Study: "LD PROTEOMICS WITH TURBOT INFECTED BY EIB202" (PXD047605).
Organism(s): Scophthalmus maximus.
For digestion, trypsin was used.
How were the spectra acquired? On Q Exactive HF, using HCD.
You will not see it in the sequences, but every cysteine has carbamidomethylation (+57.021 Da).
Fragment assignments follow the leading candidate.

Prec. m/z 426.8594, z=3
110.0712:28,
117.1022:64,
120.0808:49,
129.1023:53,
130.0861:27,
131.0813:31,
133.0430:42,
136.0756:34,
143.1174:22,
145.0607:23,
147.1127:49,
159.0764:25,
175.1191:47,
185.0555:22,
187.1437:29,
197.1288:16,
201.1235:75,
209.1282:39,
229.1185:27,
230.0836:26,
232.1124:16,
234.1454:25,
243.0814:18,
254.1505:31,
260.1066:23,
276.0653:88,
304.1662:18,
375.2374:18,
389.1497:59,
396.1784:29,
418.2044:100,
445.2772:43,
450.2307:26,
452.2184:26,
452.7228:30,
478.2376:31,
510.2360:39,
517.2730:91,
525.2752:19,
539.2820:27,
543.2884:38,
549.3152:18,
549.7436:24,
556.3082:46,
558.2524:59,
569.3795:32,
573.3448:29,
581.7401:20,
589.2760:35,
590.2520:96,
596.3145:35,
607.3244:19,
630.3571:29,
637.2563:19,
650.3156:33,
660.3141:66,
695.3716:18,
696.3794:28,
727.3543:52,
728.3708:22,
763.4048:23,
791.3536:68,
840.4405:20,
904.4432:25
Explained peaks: 147.1127 = y1 +K; 234.1454 = y2 +S; 452.2184 = y4 +M[Oxidation]A; 589.2760 = y5 +H; 660.3141 = y6 +A; 791.3536 = y7 +M; 396.1784 = y7^2+; 904.4432 = y8 +L; 452.7228 = y8^2+; 510.2360 = y9^2+ +D; 590.2520 = y10^2+ +C; 260.1066 = b2 +VC; 129.1023 = y1-H2O; 130.0861 = y1-NH3; 525.2752 = y5-CH4SO; 596.3145 = y6-CH4SO; 727.3543 = y7-CH4SO; 840.4405 = y8-CH4SO; 478.2376 = y9-CH4SO^2+; 558.2524 = y10-CH4SO^2+; 581.7401 = y10-NH3^2+; 232.1124 = a2; 389.1497 = internal-CDL; 110.0712 = imm(H); 133.0430 = imm(C(cam))
Leading candidate: VCDLMAHM[Oxidation]ASK
Assignment confidence: 99%
Other contenders: none found
Modified residues: oxidation on M8; Molecular formula: C51H87N15O17S3; Monoisotopic mass: 1277.5567 Da; Mass error: -0.2 ppm; Bonds covered: 9 of 10; Measured neutral mass: 1277.556 Da; Residues the ladder does not order: M8-A9
Further peaks fit a co-eluting peptide: KYTEQLVNER (3+, m/z 427.22): 175.1191 = y1; 418.2044 = y3; 517.2730 = y4; 630.3571 = y5; 650.3156 = b5